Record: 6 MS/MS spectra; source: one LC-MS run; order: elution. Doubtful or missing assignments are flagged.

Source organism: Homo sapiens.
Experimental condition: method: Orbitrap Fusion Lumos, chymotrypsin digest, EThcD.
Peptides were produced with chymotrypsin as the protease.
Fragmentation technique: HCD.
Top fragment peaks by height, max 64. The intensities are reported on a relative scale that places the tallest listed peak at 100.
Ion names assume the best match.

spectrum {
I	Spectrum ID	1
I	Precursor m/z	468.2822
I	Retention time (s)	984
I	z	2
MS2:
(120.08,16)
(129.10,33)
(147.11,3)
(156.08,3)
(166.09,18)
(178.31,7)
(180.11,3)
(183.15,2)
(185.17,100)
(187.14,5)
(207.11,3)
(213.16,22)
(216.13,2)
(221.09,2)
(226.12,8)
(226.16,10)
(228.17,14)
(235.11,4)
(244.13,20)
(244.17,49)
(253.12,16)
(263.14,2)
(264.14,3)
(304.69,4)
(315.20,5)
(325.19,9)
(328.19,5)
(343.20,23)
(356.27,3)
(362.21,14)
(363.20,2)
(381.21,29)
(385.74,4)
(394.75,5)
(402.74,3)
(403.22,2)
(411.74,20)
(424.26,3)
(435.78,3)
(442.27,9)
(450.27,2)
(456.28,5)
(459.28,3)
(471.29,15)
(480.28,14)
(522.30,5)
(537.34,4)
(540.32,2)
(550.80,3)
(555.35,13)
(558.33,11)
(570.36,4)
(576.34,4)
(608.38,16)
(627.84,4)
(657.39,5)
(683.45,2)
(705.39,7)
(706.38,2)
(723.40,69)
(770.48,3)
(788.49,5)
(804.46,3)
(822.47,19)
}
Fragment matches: 120.08: imm F; 166.09: y1; 185.17: a2; 213.16: b2; 216.13: internal-KS; 228.17: internal-KV; 235.11: y2-H2O; 244.13: internal-DK; 253.12: y2; 304.69: y5++; 315.20: internal-VKS; 328.19: b3; 343.20: internal-VDK; 356.27: internal-KVK; 362.21: y6++; 363.20: y3-H2O; 381.21: y3; 385.74: b7++; 402.74: y7-H2O++; 411.74: y7++; 442.27: internal-VDKV; 456.28: b4; 459.28: prec-H2O++; 471.29: internal-DKVK; 480.28: y4; 537.34: b5-H2O; 555.35: b5; 608.38: y5; 683.45: b6; 705.39: y6-H2O; 706.38: y6-NH3; 723.40: y6; 770.48: b7; 804.46: y7-H2O; 822.47: y7
Best candidate: LVDKVKSF
Certainty: 99%
Share of listed intensity explained: 72%
Protein match: Collagen alpha-1(VI) chain (COL6A1, P12109)
Protein's organism: Homo sapiens
Cleavage: one end was not made by the enzyme
Residues the ladder does not order: none

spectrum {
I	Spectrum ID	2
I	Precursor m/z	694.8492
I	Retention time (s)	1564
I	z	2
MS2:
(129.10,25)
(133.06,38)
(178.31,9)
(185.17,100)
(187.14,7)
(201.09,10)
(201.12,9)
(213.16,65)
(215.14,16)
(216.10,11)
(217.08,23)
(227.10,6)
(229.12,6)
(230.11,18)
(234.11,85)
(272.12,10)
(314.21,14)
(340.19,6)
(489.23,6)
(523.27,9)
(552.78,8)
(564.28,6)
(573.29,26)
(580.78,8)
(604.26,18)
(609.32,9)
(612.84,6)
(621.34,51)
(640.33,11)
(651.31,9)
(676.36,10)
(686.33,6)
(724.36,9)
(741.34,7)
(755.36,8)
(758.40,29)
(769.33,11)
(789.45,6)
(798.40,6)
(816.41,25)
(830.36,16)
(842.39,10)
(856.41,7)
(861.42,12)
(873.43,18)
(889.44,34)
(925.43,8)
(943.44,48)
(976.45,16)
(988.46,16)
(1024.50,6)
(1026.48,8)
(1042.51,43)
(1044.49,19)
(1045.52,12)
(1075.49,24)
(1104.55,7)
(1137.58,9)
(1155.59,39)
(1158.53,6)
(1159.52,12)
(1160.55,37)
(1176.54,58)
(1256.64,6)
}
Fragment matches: 133.06: y1; 185.17: a2; 187.14: internal-IT-CO; 201.12: internal-VT; 213.16: b2; 215.14: internal-IT; 216.10: y2-H2O; 217.08: y2-NH3; 227.10: internal-PE; 234.11: y2; 314.21: b3; 340.19: internal-PEI; 573.29: b6; 686.33: prec-NH3++; 798.40: b8-H2O; 816.41: b8; 856.41: y8-NH3; 873.43: y8; 988.46: y9; 1024.50: b10-H2O; 1042.51: b10; 1075.49: y10; 1137.58: b11-H2O; 1155.59: b11; 1158.53: y11-H2O; 1159.52: y11-NH3; 1176.54: y11; 1256.64: b12
Best candidate: LVTSDGKDPEITN
Certainty: 99%
Share of listed intensity explained: 57%
Protein match: Carboxypeptidase M (CPM, P14384)
Protein's organism: Homo sapiens
Cleavage: one end was not made by the enzyme
Residues the ladder does not order: L1-V2, K7-D8, P9-E10

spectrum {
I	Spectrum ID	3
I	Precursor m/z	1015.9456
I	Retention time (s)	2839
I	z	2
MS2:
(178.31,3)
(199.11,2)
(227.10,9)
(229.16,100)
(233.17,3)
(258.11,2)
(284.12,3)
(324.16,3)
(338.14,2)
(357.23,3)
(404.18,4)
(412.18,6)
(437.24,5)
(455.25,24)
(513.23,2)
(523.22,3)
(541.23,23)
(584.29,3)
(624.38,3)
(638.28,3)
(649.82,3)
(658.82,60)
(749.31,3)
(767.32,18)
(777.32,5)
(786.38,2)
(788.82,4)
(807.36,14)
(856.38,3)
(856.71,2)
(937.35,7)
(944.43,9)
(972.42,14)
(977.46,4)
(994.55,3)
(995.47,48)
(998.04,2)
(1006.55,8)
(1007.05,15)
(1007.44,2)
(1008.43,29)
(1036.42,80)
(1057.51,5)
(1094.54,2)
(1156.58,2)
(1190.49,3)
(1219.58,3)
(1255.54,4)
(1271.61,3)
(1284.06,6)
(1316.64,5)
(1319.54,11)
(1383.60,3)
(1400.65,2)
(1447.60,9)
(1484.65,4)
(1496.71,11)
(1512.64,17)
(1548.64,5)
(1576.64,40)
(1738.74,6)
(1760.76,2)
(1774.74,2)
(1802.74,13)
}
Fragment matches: 199.11: internal-EP-CO; 227.10: internal-EP; 229.16: y2; 258.11: internal-EQ; 284.12: internal-PGE; 324.16: internal-PEP; 412.18: internal-PGEQ; 437.24: y4-H2O; 455.25: y4; 541.23: internal-PGEQE; 584.29: y5; 638.28: internal-PGEQEP; 777.32: b7; 788.82: b14++; 937.35: b8; 972.42: b9-CH4SO; 977.46: y9-H2O; 995.47: y9; 1007.44: prec-NH3++; 1008.43: a9; 1036.42: b9; 1094.54: y10; 1190.49: b11; 1255.54: b12-CH4SO; 1319.54: b12; 1383.60: b13-CH4SO; 1447.60: b13; 1512.64: b14-CH4SO; 1548.64: a14; 1576.64: b14; 1738.74: b16-CH4SO; 1774.74: a16; 1802.74: b16
Best candidate: TM[Oxidation]ADRGEC[Carbamidomethyl]VPGEQEPEPI
Certainty: 99%
Share of listed intensity explained: 70%
Protein match: Protein AMBP (AMBP, P02760)
Protein's organism: Homo sapiens
Cleavage: one end was not made by the enzyme
Residues the ladder does not order: T1-E7, P10-G11, P15-E16, P17-I18

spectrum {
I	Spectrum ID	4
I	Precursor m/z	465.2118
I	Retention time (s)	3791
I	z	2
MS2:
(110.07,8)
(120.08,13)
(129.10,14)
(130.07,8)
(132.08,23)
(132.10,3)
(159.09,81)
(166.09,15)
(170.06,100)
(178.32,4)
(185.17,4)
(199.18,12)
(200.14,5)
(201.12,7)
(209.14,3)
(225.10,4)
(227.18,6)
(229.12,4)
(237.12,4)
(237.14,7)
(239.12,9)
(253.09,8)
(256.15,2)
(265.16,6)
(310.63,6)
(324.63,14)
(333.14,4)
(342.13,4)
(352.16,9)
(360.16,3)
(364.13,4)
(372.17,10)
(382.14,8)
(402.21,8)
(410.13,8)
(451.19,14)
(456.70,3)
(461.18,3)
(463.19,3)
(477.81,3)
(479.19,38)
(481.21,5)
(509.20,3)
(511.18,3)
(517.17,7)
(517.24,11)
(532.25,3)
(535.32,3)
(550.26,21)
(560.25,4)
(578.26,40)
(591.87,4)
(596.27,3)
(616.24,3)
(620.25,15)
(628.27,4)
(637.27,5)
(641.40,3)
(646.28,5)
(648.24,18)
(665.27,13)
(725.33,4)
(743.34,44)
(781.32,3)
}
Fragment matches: 110.07: imm H; 120.08: imm F; 159.09: imm W; 166.09: y1; 256.15: a2; 265.16: y2; 333.14: b5++; 342.13: internal-PED; 352.16: internal-DHV; 364.13: internal-EDH-H2O; 372.17: y6++; 382.14: internal-EDH; 402.21: y3; 456.70: prec-NH3++; 479.19: internal-PEDH; 481.21: internal-EDHV; 517.24: y4; 578.26: internal-PEDHV; 628.27: y5-H2O; 637.27: a5; 646.28: y5; 665.27: b5; 725.33: y6-H2O; 743.34: y6
Best candidate: WPEDHVF
Certainty: 99%
Share of listed intensity explained: 48%
Protein match: Phosphatidylcholine-sterol acyltransferase (LCAT, P04180)
Protein's organism: Homo sapiens
Cleavage: one end was not made by the enzyme
Residues the ladder does not order: none

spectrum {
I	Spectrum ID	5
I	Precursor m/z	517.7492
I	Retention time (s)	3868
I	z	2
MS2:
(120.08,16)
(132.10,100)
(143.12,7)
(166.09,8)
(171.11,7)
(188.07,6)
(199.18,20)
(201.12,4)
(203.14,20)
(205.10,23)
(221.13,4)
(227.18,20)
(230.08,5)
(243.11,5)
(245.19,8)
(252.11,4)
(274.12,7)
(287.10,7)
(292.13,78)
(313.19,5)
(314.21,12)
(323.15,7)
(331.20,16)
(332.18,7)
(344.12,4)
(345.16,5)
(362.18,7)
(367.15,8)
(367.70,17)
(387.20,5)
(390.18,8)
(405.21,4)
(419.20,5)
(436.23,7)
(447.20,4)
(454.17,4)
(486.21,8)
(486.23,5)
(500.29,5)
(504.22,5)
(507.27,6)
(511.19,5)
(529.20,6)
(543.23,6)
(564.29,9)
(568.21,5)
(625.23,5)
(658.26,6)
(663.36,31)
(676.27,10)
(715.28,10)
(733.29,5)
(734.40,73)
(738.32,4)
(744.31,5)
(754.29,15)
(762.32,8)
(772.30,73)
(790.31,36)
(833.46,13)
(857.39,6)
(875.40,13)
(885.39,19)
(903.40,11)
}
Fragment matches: 120.08: imm F; 132.10: y1; 205.10: b2; 227.18: y2-H2O; 230.08: internal-GGD; 243.11: internal-GGGA; 245.19: y2; 287.10: internal-GGGD; 362.18: a5; 390.18: b5; 419.20: a6; 447.20: b6; 486.21: b7-H2O; 504.22: b7; 543.23: b8-H2O; 658.26: b9-H2O; 676.27: b9; 715.28: b10-H2O; 733.29: b10; 762.32: a11; 772.30: b11-H2O; 790.31: b11; 875.40: a12; 885.39: b12-H2O; 903.40: b12
Best candidate: FGGGAGGGDGGIL
Certainty: 99%
Share of listed intensity explained: 48%
Protein match: Keratin, type I cytoskeletal 9 (KRT9, P35527)
Protein's organism: Homo sapiens
Cleavage: one end was not made by the enzyme
Residues the ladder does not order: F1-G2, G3-A5, G8-D9

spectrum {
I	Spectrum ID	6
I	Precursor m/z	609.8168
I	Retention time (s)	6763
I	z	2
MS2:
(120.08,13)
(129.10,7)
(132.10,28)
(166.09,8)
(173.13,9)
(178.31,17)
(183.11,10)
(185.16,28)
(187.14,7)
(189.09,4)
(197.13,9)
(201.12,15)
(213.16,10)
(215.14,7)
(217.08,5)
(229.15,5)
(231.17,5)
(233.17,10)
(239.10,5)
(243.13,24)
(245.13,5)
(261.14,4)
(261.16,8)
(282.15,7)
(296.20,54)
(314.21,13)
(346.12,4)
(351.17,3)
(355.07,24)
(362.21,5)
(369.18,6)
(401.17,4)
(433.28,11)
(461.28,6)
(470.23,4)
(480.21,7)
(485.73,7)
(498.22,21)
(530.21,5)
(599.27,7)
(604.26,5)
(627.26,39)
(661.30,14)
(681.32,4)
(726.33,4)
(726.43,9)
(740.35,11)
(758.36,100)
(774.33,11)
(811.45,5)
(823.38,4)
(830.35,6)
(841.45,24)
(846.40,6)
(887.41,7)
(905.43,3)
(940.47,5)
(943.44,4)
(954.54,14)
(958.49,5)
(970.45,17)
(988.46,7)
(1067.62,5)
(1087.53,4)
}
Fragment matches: 120.08: imm F; 132.10: y1; 173.13: a2; 183.11: b2-H2O; 187.14: internal-TL-CO; 189.09: internal-SE-CO; 197.13: internal-TL-H2O; 201.12: b2; 215.14: internal-TL; 217.08: internal-SE; 233.17: internal-LF-CO; 243.13: y2-H2O; 245.13: internal-FP; 261.14: y2; 261.16: internal-LF; 282.15: internal-PPS; 296.20: b3-H2O; 314.21: b3; 346.12: internal-SEE; 362.21: internal-TLF; 369.18: internal-PPSS; 401.17: internal-PSSE; 433.28: a4; 461.28: b4; 498.22: internal-PPSSE; 530.21: internal-PSSEE; 627.26: internal-PPSSEE; 661.30: y6; 740.35: y7-H2O; 758.36: y7; 887.41: y8-H2O; 905.43: y8; 940.47: b9-H2O; 958.49: b9; 1087.53: b10
Best candidate: VTLFPPSSEEL
Certainty: 60%
Could also be: LTVFPPSSEEL, probability 40%
The evidence is split between these peptides.